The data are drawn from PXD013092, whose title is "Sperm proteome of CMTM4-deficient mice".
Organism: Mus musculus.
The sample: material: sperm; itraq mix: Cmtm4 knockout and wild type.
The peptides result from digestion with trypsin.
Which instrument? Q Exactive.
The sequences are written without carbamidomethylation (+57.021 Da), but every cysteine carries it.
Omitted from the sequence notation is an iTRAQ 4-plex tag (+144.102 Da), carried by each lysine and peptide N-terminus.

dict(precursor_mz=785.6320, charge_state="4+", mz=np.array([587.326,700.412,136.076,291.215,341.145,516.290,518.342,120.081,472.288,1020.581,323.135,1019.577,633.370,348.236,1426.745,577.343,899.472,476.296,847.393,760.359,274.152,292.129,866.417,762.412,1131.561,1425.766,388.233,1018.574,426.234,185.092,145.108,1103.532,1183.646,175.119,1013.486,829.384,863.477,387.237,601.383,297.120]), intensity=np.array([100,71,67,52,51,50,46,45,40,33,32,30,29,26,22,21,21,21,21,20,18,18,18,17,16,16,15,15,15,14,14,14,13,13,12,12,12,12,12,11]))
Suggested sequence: ATAQALYQLSEDADNCITMHEN(+0.98)GAVK
Confidence in the match: 0.90
Other candidates: none
Modifications: deamidation on N22 | Formula: C126[13C]6H211N35[15N]2O47S2 | Calculated mass: 3138.4841 Da | Precursor error: +4.7 ppm | Explained intensity: 50% | Observed mass: 3138.499 Da
Peak identities: 587.326 b5; 700.412 b6; 136.076 imm Y; 291.215 y1; 516.290 b4; 518.342 y4; 633.370 y5; 899.472 y7; 292.129 YQ internal; 762.412 y6; 1131.561 y9; 388.233 b3; 145.108 cleaved tag; 1013.486 y8-NH3; 863.477 b7